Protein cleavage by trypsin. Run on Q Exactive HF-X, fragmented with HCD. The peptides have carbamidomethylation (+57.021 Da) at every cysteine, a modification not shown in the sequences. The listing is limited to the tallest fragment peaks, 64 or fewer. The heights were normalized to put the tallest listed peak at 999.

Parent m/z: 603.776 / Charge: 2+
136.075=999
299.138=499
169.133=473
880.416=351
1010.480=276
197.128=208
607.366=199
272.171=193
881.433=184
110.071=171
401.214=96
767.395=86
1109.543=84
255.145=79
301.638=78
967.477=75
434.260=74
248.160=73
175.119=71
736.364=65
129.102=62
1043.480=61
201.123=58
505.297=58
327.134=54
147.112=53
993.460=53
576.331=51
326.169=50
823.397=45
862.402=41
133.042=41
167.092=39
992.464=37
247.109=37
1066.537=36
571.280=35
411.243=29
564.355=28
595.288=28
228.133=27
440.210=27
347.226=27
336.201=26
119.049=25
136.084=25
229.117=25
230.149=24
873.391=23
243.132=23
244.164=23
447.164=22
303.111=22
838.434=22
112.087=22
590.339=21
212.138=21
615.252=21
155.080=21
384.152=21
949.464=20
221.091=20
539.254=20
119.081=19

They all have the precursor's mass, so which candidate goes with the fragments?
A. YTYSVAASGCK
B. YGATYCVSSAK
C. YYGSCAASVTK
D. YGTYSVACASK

C. Matches (b and y ions) = 2 for A, 3 for B, 12 for C and 3 for D.

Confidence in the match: 0.99
Ion assignments: 147.112 = y1, 248.160 = y2, 347.226 = y3, 434.260 = y4, 505.297 = y5, 576.331 = y6, 736.364 = y7, 823.397 = y8, 880.416 = y9, 1043.480 = y10, 327.134 = b2, 384.152 = b3, 129.102 = y1-H2O, 230.149 = y2-H2O, 862.402 = y9-H2O, 299.138 = a2, 201.123 = VT internal, 221.091 = YG internal, 303.111 = CAA internal, 133.042 = imm. C(cam), 136.075 = imm. Y